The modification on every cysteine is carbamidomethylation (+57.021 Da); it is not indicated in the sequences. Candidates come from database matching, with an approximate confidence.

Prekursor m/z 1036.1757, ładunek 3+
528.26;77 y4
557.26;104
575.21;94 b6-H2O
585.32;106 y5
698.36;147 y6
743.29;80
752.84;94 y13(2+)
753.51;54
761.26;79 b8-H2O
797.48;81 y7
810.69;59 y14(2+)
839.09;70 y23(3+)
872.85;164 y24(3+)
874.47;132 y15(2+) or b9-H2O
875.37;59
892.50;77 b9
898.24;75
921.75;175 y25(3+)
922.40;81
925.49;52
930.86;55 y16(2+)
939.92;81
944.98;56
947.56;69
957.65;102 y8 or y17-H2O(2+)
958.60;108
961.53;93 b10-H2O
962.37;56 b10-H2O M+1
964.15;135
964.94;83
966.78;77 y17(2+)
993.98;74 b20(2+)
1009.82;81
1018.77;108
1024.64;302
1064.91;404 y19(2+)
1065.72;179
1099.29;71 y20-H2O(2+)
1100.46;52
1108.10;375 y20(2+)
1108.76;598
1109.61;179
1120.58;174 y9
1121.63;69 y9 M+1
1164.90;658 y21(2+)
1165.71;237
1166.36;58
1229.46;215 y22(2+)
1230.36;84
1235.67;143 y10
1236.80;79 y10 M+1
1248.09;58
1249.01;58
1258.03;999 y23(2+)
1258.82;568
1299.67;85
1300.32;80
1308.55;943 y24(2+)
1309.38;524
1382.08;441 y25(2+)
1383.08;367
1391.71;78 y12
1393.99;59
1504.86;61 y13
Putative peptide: ESGAFTGEISPVALKDLGVDYCVIGHSER (secure)
Elemental formula: C135H212N36O46S
Monoisotopic mass: 3105.5077 Da
Matched intensity: 58%
Bonds covered: 18 of 28
From protein: Triosephosphate isomerase (tpiA, P27876)
Organism: Bacillus subtilis
Order not shown by the fragments: E1-A4, P11-V12, L14-K15, G18-V19, Y21-C22, H26-R29

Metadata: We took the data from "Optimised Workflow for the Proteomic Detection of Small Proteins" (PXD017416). The sample was obtained from Bacillus subtilis subsp. subtilis str. 168. The sample: strain: 168 trp+; material: cells (intracellular proteins); extract: Arg-C digest; method: LTQ Orbitrap Elite, CID. MS2 fragmentation method: CID. Fragments were measured at unit resolution, so match them within 0.5 m/z.